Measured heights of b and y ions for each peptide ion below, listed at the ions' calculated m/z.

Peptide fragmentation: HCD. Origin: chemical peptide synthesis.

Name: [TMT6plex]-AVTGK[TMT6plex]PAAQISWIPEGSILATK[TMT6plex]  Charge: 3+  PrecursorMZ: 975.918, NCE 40
301.21 19 b1
376.28 34 y1
400.28 14 b2
458.31 18 b5++
477.32 34 y2
501.32 7 b3
542.35 15 b7++
548.36 42 y3
558.34 4 b4
572.84 2 y9++
577.87 29 b8++
641.90 100 b9++
661.44 30 y4
698.44 37 b10++
741.96 81 b11++
774.53 5 y5
835.00 9 b12++
861.56 4 y6
891.54 3 b13++
915.60 23 b5
918.58 14 y7
1047.62 8 y8
1083.69 9 b7
1144.68 64 y9
1154.73 7 b8
1257.76 7 y10
1282.79 10 b9
1395.87 6 b10
1482.90 5 b11

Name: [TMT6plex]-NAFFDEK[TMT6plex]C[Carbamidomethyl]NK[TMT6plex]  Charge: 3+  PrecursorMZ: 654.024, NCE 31
344.21 15 b1
376.28 8 y1
415.25 12 b2
490.32 4 y2
504.31 22 y4++
562.32 9 b3
568.83 100 y5++
626.34 7 y6++
650.35 8 y3
655.86 9 b7++
699.88 10 y7++
709.39 4 b4
735.88 4 b8++
773.41 15 y8++
792.90 5 b9++
808.93 16 y9++
824.41 50 b5
953.46 6 b6
1251.68 1 y6

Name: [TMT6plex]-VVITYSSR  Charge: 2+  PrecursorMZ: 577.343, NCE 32
175.12 50 y1
262.15 6 y2
329.24 74 b1
349.18 5 y3
428.31 43 b2
512.25 9 y4
541.39 42 b3
613.29 23 y5
642.44 49 b4
726.38 36 y6
805.50 31 b5
825.45 100 y7
892.53 30 b6
979.57 16 b7

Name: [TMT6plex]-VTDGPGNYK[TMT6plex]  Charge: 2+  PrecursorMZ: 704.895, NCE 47
329.24 61 b1
376.28 60 y1
430.29 18 b2
539.34 26 y2
545.31 100 b3
602.33 25 b4
653.38 13 y3
710.40 12 y4
756.41 5 b6
807.46 13 y5
864.48 33 y6
870.45 10 b7
1080.55 8 y8

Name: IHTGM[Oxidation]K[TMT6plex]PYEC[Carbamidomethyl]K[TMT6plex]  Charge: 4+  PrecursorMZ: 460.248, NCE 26
251.15 12 b2
268.66 13 y2++
278.63 4 b5++
305.18 6 b6+++
333.18 2 y3++
337.53 9 b7+++
352.20 3 b3
376.28 29 y1
409.22 3 b4
434.90 4 b9+++
457.26 100 b6++
463.24 14 y5++
505.79 8 b7++
536.31 56 y2
556.25 2 b5
587.32 21 b8++
651.84 12 b9++
665.35 22 y3
828.41 6 y4
925.47 2 y5

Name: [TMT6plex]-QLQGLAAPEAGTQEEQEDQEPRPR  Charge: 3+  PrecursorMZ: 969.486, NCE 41
175.12 22 y1
263.17 71 y4++
272.17 50 y2
327.69 2 y5++
358.23 96 b1
391.72 33 y6++
428.27 1 y3
449.23 6 y7++
471.31 45 b2
513.75 2 y8++
525.33 56 y4
577.78 4 y9++
599.37 42 b3
642.30 4 y10++
654.37 4 y5
656.39 100 b4
706.82 2 y11++
769.48 74 b5
770.85 1 y12++
782.43 24 y6
821.38 2 y13++
840.51 78 b6
849.89 1 y14++
885.41 6 y15++
897.45 5 y7
911.55 54 b7
998.45 6 y17++
1026.50 2 y8
1033.97 2 y18++
1069.49 1 y19++
1154.55 4 y9
1208.68 2 b10
1275.11 1 y23++
1283.60 2 y10
1412.64 1 y11